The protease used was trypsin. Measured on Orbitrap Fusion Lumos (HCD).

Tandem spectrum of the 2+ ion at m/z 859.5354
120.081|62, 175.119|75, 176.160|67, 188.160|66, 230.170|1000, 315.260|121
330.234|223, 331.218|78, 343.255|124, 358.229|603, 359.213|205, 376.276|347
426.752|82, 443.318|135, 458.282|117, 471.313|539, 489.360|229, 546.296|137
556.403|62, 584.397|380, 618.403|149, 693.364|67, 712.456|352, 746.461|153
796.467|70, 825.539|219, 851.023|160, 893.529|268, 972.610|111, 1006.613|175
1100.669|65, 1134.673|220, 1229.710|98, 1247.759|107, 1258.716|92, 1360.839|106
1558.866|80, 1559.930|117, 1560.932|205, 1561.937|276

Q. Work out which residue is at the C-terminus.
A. K (lysine).

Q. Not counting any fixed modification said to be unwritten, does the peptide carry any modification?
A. Yes, this peptide has a TMT 6/10/11-plex tag on the N-terminus and a TMT 6/10/11-plex tag on K10.

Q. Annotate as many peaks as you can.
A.
ion	m/z
y1	376.276
y2	489.360
y3	618.403
y4	746.461
y5	893.529
y6	1006.613
y7	1134.673
y8	1247.759
y9	1360.839
b1	358.229
b2	471.313
b3	584.397
b4	712.456
b5	825.539
b6	972.610
b7	1100.669
b8	1229.710
a1	330.234
a2	443.318
a3	556.403
prec-NH3 2+	851.023
imm. F	120.081
tag ion	230.170

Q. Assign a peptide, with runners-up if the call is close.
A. (+229.16)-QLIQLFQELK(+229.16) (0.99)

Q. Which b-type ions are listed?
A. b1, b2, b3, b4, b5, b6, b7 and b8.

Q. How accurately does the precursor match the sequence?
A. The m/z calculates to 859.5345, so the error is +1.1 ppm.